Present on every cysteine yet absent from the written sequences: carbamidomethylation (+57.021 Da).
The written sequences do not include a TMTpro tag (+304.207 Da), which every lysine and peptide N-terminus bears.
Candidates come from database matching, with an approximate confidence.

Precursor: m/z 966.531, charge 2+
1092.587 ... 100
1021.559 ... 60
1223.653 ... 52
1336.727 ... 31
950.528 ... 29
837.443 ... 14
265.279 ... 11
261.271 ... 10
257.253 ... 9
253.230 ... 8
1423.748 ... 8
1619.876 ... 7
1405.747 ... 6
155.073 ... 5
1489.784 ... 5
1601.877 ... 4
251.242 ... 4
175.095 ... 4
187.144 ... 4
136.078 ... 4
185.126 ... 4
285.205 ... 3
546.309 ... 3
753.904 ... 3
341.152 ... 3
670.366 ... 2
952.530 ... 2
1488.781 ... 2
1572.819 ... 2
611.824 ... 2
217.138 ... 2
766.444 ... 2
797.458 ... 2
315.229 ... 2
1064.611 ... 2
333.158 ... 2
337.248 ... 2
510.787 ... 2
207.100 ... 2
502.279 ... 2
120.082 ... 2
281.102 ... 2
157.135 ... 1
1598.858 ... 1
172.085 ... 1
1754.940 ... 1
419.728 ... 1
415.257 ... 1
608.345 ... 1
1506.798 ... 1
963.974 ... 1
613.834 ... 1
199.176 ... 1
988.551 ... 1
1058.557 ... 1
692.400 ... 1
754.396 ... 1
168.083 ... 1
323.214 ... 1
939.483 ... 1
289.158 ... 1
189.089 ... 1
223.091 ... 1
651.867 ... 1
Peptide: AMTTGAIAAMLSTILY [secure]
Modifications: only the fixed ones; Formula: C80[13C]7H147N17[15N]2O25S2; Calculated mass: 1931.0432 Da; Backbone bonds with an ion: 8 of 15; Order not shown by the fragments: A1-T3, T4-A6, T13-Y16
Explained peaks: 1092.587: b9+; 1021.559: b8+; 1223.653: b10+; 1336.727: b11+; 950.528: b7+; 837.443: b6+; 1423.748: b12+; 1619.876: b14-H2O+; 1405.747: b12-H2O+; 136.078: imm Y; 185.126: int AI; 1064.611: a9+; 157.135: int AI-CO; 415.257: int LSTI; 608.345: b3+; 1506.798: b13-H2O+

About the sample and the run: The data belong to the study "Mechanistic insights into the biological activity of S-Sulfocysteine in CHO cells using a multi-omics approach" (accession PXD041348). The sample derives from Cricetulus griseus. Sample details: run type: fraction series; strain: CHO-K1 GS; material: cells; extract: tryptic peptides, high pH reversed-phase fraction; fraction: fraction 1. For digestion, trypsin was used. Mass spectrometer: timsTOF Pro.